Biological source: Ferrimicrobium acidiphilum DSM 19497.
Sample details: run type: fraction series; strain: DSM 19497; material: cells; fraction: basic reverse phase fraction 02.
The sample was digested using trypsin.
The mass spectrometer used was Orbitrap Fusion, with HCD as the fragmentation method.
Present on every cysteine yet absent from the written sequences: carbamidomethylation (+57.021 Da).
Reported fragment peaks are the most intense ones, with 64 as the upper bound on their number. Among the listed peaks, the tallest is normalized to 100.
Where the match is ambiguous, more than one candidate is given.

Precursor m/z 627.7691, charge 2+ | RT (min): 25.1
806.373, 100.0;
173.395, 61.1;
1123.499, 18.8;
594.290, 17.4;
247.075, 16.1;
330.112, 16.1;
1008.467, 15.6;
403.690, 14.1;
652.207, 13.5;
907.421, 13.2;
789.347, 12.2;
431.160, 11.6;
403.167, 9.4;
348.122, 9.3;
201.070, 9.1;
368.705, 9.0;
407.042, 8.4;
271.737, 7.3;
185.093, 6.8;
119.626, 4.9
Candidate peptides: {"MN[+0.9840]TTPDGDFQK": "secure, 98%"}
PTMs: deamidation on N2; Share of listed intensity explained: 65%; Cleavages seen: 5 of 10; From protein: Pyruvate dehydrogenase E1 component (aceE, A0A0D8FY29); Position in protein: 368-378; Organism: Ferrimicrobium acidiphilum; Residues the ladder does not order: P5-D6, G7-K11
Fragment matches: 594.290 = y5, 806.373 = y7, 403.690 = y7^2, 907.421 = y8, 1008.467 = y9, 1123.499 = y10, 247.075 = b2, 348.122 = b3, 789.347 = y7-NH3, 330.112 = b3-H2O, 431.160 = b4-H2O